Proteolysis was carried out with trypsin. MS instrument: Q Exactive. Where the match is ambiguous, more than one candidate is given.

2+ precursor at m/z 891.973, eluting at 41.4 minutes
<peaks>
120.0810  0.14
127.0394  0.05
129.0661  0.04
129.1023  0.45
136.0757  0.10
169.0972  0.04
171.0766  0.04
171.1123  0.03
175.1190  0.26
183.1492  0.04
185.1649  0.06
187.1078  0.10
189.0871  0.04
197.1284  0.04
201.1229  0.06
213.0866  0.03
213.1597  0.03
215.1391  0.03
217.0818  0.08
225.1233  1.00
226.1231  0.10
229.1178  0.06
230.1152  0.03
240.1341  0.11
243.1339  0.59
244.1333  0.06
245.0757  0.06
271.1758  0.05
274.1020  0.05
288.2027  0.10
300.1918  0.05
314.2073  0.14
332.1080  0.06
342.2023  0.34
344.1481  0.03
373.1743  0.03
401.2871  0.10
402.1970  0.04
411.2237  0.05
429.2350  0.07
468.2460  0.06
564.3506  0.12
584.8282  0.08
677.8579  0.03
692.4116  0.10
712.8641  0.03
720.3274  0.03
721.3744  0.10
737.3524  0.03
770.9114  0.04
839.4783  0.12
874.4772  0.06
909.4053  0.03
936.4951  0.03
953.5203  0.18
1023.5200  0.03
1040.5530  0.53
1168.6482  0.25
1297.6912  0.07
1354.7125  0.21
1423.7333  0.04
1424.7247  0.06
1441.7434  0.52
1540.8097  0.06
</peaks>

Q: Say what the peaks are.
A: 175.12 -> y1, 288.20 -> y2, 401.29 -> y3, 564.35 -> y4, 692.41 -> y5, 839.48 -> y6, 953.52 -> y7, 1040.55 -> y8, 1168.65 -> y9, 584.83 -> y9^2, 1297.69 -> y10, 1354.71 -> y11, 677.86 -> y11^2, 1441.74 -> y12, 721.37 -> y12^2, 1540.81 -> y13, 770.91 -> y13^2, 243.13 -> b2, 342.20 -> b3, 429.24 -> b4, 271.18 -> y2-17, 936.50 -> y7-17, 1023.52 -> y8-17, 1423.73 -> y12-18, 1424.72 -> y12-17, 712.86 -> y12-17^2, 225.12 -> b2-18, 411.22 -> b4-18, 468.25 -> b5-18, 215.14 -> a2, 314.21 -> a3, 169.10 -> int. VS-18, 185.16 -> int. LV-28, 187.11 -> int. VS, 213.16 -> int. LV, 274.10 -> int. SGE, 300.19 -> int. LVS, 373.17 -> int. VSGE, 402.20 -> int. SGEK, 120.08 -> imm(F), 136.08 -> imm(Y)

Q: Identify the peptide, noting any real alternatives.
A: (+42.01)-SLVSGEKSNFQYIIR
ID confidence: 99%
Could also be: none found

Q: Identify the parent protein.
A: 40S ribosomal protein S18 (AA0117_g1070, A0A177DXZ8, Alternaria alternata), residues 2 to 16.

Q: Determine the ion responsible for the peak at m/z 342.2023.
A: m/z 342.2023 is b3: the first 3 residues (SLV), charge 1+.